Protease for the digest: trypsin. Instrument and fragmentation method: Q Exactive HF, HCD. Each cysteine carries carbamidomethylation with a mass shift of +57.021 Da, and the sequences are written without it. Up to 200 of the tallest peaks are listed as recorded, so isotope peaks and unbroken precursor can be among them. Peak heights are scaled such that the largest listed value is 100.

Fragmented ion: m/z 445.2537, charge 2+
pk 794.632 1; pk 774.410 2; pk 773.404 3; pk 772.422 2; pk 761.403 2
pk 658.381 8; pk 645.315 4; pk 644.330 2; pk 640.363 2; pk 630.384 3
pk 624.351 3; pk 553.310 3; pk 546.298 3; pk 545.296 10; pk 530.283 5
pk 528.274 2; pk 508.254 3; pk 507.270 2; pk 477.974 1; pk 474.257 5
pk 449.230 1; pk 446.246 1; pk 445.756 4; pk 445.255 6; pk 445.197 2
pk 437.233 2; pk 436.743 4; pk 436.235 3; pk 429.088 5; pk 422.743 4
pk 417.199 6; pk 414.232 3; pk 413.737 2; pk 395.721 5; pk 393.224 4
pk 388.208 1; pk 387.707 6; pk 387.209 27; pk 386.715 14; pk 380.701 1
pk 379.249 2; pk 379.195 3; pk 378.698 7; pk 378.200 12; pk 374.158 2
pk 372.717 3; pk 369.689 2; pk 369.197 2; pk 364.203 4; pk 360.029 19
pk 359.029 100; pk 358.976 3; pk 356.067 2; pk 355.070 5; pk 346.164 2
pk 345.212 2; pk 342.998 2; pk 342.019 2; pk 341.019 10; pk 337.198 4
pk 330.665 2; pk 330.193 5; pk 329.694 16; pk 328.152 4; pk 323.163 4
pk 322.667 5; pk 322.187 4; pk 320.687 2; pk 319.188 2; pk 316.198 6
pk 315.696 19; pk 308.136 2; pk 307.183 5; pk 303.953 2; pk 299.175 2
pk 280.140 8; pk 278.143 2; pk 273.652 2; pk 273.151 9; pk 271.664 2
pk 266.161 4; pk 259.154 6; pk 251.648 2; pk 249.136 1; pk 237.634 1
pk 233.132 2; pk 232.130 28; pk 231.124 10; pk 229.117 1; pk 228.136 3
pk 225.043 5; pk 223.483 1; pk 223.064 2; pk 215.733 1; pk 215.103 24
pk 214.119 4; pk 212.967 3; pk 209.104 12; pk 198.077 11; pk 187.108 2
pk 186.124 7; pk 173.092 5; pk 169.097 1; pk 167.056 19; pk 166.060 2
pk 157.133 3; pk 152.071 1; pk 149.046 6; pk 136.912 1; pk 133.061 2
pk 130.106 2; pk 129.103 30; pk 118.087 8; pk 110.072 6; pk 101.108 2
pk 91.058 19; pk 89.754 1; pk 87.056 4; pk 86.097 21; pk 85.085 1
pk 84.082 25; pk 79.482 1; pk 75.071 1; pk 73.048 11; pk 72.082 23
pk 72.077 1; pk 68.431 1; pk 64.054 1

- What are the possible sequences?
  KHAHAINV (99%)

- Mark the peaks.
  y1 = 118.087, y2 = 232.130, y3 = 345.212, y5 = 553.310, y6 = 624.351, y7 = 761.403, b2 = 266.161, b3 = 337.198, b4 = 474.257, b4^2 = 237.634, b5 = 545.296, b5^2 = 273.151, b6 = 658.381, b6^2 = 329.694, b7 = 772.422, b7^2 = 386.715, y2-H2O = 214.119, y2-NH3 = 215.103, b2-NH3 = 249.136, b3-H2O = 319.188, b4-NH3^2 = 229.117, b5-NH3 = 528.274, b6-H2O = 640.363, b6-H2O^2 = 320.687, b7-NH3^2 = 378.200, a1 = 101.108, a6 = 630.384, parent-NH3^2 = 436.743, parent^2 = 445.255, AHA internal = 280.140, HAI internal = 322.187, HAH internal = 346.164, AHAI internal = 393.224, HAHA internal = 417.199, imm V = 72.082, imm K-NH3 = 84.082, imm L/I = 86.097, imm N = 87.056, imm H = 110.072, imm K-NH3 iso1 = 85.085, y2 iso1 = 233.132, b5^2 iso1 = 273.652, b6^2 iso1 = 330.193, b7-NH3^2 iso1 = 378.698, parent^2 iso1 = 445.756, b5 iso1 = 546.298

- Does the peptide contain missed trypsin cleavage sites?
  1: after K1.

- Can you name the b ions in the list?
  b2, b3, b4, b5, b6 and b7.

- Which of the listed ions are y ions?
  y1, y2, y3, y5, y6 and y7.